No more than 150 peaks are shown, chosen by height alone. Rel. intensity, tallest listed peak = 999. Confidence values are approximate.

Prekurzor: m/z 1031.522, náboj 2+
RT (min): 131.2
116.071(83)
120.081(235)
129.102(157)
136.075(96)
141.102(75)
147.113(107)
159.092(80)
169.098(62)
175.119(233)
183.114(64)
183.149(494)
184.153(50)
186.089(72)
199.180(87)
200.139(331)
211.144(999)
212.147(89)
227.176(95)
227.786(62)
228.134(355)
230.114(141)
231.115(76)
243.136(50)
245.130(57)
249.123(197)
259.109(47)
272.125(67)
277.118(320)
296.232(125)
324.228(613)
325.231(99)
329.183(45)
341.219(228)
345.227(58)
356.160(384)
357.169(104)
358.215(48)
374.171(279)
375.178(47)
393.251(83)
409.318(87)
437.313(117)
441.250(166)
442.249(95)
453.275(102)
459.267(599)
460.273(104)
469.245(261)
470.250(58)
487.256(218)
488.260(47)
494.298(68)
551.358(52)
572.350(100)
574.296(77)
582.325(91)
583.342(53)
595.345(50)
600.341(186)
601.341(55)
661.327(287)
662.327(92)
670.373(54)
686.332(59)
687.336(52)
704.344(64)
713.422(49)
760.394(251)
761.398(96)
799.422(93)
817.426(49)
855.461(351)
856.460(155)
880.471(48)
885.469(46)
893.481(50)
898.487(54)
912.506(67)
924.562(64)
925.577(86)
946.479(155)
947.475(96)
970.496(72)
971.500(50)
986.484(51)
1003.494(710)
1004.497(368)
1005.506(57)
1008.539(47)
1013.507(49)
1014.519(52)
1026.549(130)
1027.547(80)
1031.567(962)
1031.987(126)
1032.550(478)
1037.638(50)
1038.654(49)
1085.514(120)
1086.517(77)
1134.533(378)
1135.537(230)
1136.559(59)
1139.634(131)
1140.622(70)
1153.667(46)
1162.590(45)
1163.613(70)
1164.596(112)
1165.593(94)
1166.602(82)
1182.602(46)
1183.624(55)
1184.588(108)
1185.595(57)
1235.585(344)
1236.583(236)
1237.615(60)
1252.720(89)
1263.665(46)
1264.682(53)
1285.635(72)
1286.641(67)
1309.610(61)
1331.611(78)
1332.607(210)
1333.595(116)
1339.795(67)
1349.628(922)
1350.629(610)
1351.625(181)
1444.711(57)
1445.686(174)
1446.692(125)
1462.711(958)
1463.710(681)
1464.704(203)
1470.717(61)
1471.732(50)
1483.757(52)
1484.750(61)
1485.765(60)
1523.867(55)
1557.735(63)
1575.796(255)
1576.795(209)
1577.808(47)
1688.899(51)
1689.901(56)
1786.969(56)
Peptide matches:
- EFPLIINTMGWVSDNGLR [99%]
Intensity explained: 67%
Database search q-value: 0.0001
Organism: Mus musculus
Fragment matches: 120.08 (imm. F); 159.09 (imm. W); 175.12 (y(1)); 183.15 (internal PL-CO); 184.15 (internal PL-CO M+1); 199.18 (internal LI-CO); 200.14 (internal IN-CO); 211.14 (internal PL); 212.15 (internal PL M+1); 227.18 (internal LI); 228.13 (internal IN); 245.13 (internal FP); 249.12 (a(2)); 259.11 (b(2)-H2O); 277.12 (b(2)); 324.23 (internal PLI); 325.23 (internal PLI M+1); 329.18 (internal INT); 341.22 (internal IIN); 345.23 (y(3)); 356.16 (b(3)-H2O); 358.22 (internal FPL); 374.17 (b(3)); 375.18 (b(3) M+1); 437.31 (internal PLII); 459.27 (y(4)); 460.27 (y(4) M+1); 469.25 (b(4)-H2O); 470.25 (b(4)-H2O M+1); 487.26 (b(4)); 488.26 (b(4) M+1); 551.36 (internal PLIIN); 574.30 (y(5)); 582.33 (b(5)-H2O); 600.34 (b(5)); 601.34 (b(5) M+1); 661.33 (y(6)); 662.33 (y(6) M+1); 713.42 (b(6)); 760.39 (y(7)); 761.40 (y(7) M+1); 893.48 (y(16)++); 946.48 (y(8)); 947.48 (y(8) M+1); 1003.49 (y(9)); 1004.50 (y(9) M+1); 1005.51 (y(9) M+2); 1134.53 (y(10)); 1135.54 (y(10) M+1); 1235.59 (y(11)); 1236.58 (y(11) M+1); 1285.64 (b(11)-NH3); 1286.64 (b(11)-NH3 M+1); 1331.61 (y(12)-H2O); 1332.61 (y(12)-NH3); 1349.63 (y(12)); 1350.63 (y(12) M+1); 1351.63 (y(12) M+2); 1444.71 (y(13)-H2O); 1445.69 (y(13)-NH3); 1446.69 (y(13)-NH3 M+1); 1462.71 (y(13)); 1463.71 (y(13) M+1); 1464.70 (y(13) M+2); 1575.80 (y(14)); 1576.80 (y(14) M+1); 1577.81 (y(14) M+2); 1688.90 (y(15)); 1689.90 (y(15) M+1)

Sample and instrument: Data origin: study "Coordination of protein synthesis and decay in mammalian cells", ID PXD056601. Sample organism: Mus musculus. The digesting enzyme was trypsin. These are HCD spectra acquired on Orbitrap Exploris 480.